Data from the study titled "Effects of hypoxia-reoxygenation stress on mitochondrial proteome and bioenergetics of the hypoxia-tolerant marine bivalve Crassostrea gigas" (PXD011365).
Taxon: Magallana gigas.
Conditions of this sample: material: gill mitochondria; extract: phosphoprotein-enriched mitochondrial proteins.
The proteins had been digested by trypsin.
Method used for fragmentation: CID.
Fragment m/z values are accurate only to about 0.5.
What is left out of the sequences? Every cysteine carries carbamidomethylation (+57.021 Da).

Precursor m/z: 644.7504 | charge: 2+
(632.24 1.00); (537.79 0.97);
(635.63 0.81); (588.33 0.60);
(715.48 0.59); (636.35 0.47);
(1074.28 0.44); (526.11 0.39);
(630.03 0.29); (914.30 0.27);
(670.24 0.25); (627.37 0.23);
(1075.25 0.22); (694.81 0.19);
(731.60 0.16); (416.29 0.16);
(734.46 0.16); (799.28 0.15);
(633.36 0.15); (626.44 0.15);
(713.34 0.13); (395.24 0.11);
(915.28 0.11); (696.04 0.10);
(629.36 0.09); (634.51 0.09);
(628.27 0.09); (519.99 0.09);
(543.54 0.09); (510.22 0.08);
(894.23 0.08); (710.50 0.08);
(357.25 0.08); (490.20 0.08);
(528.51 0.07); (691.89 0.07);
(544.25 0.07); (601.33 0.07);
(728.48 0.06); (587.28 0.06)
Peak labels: y3 = 395.24 | y4 = 510.22 | y5 = 670.24 | y6 = 799.28 | y7 = 914.30 | y8 = 1074.28 | y8(2+) = 537.79 | y9(2+) = 588.33 | b4 = 490.20 | b7 = 894.23 | b3-H2O = 357.25 | b5-H2O = 601.33 | p-H2O(2+) = 635.63 | y7+i = 915.28 | y8+i = 1075.25
Shortlist: {"ITCDECDGYR": 0.99}
Modifications: only the fixed ones
Elemental formula: C50H77N15O21S2
Calculated mass: 1287.4860 Da
Order not fixed by the main ion series: G8-R10